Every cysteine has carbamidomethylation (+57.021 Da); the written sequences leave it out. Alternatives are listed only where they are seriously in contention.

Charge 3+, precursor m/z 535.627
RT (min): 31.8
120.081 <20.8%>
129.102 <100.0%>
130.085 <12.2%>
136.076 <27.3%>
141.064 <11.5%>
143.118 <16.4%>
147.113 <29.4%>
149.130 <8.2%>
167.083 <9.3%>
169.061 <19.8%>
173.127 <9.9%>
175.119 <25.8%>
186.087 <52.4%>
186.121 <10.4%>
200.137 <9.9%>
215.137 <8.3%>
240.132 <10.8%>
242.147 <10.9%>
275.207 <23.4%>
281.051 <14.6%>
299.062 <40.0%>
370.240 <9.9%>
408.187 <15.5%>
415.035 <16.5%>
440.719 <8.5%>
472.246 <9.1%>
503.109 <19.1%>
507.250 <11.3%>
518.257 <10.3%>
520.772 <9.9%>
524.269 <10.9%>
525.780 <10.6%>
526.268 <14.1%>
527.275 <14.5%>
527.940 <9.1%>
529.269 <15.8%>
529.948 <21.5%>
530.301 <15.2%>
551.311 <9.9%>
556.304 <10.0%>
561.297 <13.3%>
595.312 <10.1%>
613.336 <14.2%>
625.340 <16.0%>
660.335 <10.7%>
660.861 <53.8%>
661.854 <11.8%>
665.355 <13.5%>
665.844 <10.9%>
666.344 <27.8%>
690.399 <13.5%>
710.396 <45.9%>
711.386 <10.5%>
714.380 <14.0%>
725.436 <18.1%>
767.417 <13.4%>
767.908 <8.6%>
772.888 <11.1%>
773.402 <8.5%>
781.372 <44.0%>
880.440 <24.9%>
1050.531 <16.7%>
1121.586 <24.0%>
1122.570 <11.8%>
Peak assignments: 147.113 -> y(1), 275.207 -> y(2), 551.311 -> y(4), 666.344 -> y(5), 781.372 -> y(6), 880.440 -> y(7), 440.719 -> y(7)²⁺, 1050.531 -> y(9), 525.780 -> y(9)²⁺, 1121.586 -> y(10), 561.297 -> y(10)²⁺, 625.340 -> y(11)²⁺, 660.861 -> y(12)²⁺, 710.396 -> y(13)²⁺, 767.417 -> y(14)²⁺, 186.087 -> b(2), 725.436 -> b(8), 665.844 -> b(13)²⁺, 129.102 -> y(1)-H2O, 130.085 -> y(1)-NH3, 169.061 -> b(2)-NH3, 595.312 -> b(7)-NH3, 529.948 -> prec-NH3³⁺, 200.137 -> AK internal, 120.081 -> Imm-F
Best match: ANVAKAGLVDDFEKK
Chance of being right: 99%
Chemical formula: C71H117N19O23; Calculated mass: 1603.8570 Da; Explained intensity: 55%; Bond coverage: 12 of 14; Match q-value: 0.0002; Protein: ATP synthase peripheral stalk subunit d, mitochondrial (ATP5PD, O75947); Measured neutral mass: 1603.859 Da

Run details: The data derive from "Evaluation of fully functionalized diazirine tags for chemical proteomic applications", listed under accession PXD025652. The biological material was derived from Homo sapiens. Enzyme: trypsin. Mass spectrometer Orbitrap Fusion Lumos, fragmentation HCD.